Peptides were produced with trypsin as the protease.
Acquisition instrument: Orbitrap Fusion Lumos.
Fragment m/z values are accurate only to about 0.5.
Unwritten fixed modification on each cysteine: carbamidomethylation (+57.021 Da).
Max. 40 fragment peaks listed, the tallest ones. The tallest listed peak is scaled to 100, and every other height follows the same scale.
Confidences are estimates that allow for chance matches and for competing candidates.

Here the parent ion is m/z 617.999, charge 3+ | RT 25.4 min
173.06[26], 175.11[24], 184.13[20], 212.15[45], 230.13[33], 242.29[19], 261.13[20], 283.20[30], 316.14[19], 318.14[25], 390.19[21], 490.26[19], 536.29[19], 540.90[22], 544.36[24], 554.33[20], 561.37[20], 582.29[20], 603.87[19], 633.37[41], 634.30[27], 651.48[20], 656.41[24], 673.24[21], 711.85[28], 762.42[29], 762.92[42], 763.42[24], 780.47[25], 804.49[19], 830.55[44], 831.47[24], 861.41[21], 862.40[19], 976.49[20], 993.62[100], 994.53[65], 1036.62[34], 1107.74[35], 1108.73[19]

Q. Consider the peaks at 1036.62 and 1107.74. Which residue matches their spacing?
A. With a residue mass of 71.04, alanine (A) matches the gap of 71.12.

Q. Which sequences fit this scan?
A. AGTVTTDVAGTVKDFKGGK
Estimated confidence: 99%

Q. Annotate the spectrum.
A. 212.15: b3-H2O, 633.37: y6-H2O, 1107.74: y11, 1036.62: y10, 230.13: b3, 762.42: y15^2+ or y7-NH3, 711.85: y14^2+, 390.19: y7^2+, 651.48: y6, 261.13: y3, 554.33: y11^2+, 536.29: y5, 490.26: y9^2+, 1108.73: y11 isotope, 603.87: y12^2+

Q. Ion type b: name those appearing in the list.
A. b3.

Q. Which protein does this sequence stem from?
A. Ribosomal protein (CHLRE_02g088900v5, A8I8Z4), residues 202 to 220.

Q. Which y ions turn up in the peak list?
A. y3, y5, y6, y7, y9, y10, y11, y12 and y14.